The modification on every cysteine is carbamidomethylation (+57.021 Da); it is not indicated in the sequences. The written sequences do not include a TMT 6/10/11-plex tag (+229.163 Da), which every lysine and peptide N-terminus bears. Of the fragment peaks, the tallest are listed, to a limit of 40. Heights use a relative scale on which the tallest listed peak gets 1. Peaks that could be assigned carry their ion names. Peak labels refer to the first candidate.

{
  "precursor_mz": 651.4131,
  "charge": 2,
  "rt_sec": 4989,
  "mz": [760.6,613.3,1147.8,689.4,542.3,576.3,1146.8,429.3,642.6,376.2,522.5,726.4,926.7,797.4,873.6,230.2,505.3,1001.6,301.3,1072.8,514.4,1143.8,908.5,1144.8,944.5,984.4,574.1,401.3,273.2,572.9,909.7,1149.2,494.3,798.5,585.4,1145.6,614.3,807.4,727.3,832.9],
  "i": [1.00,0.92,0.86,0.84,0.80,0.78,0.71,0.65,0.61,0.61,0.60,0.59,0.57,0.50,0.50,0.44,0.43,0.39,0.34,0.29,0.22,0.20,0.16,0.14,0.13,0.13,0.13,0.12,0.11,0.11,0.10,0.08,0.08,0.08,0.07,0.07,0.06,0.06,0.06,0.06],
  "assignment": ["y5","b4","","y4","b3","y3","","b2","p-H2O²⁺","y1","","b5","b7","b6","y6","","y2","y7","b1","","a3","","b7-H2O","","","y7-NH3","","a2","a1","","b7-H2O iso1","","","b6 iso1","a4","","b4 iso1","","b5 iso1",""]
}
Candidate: AQLALAEK
How sure: 0.99
Also possible: -
PTMs: only the fixed ones
Molecular formula: C53[13C]8H106N12[15N]2O16
Bonds covered: 7 of 7
Taxon: Paratrimastix pyriformis
Measured neutral mass: 1300.812 Da

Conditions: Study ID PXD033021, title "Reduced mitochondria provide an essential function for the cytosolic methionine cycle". The biological source of the sample is Paratrimastix pyriformis. Conditions of this sample: material: cells; tmt channels: differential centrifugation subcellular fractions (LOPIT). The protease used was trypsin. The instrument in this experiment was Orbitrap Fusion; ions were fragmented by CID. Fragment masses are of low resolution, good to about 0.5 m/z.